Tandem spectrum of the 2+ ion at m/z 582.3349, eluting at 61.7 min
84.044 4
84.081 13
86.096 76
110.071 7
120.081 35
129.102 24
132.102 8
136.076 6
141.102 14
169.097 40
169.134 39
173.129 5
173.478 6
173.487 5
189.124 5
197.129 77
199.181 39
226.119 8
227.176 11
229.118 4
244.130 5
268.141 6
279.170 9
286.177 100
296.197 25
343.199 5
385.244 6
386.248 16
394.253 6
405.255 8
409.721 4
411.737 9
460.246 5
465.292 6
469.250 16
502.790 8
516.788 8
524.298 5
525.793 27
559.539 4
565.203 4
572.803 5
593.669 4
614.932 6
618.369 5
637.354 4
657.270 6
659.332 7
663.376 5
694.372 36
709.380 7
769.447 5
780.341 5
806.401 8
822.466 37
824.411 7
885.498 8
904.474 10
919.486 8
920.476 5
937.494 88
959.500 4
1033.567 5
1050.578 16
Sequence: ILDKGRAMFL
Certainty: 0.99
Modifications: none; Molecular formula: C53H90N14O13S; Share of listed intensity explained: 47%; Cleavages seen: 7 of 9; Protein's organism: Homo sapiens; Precursor neutral mass: 1162.655 Da; Stretches of unproven order: R6-M8
Interpreted peaks: imm(K-NH3) at 84.081; imm(L/I) at 86.096; imm(F) at 120.081; y1 at 132.102; a2 at 199.181; b2 at 227.176; int. LD at 229.118; int. DK at 244.130; y2 at 279.170; y7^2 at 411.737; y8-H2O^2 at 460.246; y8^2 at 469.250; b9^2 at 516.788; y9^2 at 525.793; y5 at 637.354; y6 at 694.372; y7 at 822.466; b8 at 885.498; y8-H2O at 919.486; y8-NH3 at 920.476; y8 at 937.494; y9 at 1050.578

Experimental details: Material from Homo sapiens was analysed. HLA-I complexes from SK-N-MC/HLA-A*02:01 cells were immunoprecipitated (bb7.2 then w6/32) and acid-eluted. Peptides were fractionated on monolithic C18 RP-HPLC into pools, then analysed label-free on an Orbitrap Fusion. Recorded for this sample: run type: fraction series; strain: SK-N-MC expressing HLA-A*02:01; material: cells; health: Ewing sarcoma; treatment: interferon gamma; dose: 100 IU/mL; time: 24 h; extract: HLA class I peptides (bb7.2 immunoprecipitation); fraction: 5. Enzyme: none (no digestion step). Peptides were fragmented with HCD and the spectra were recorded on Orbitrap Fusion.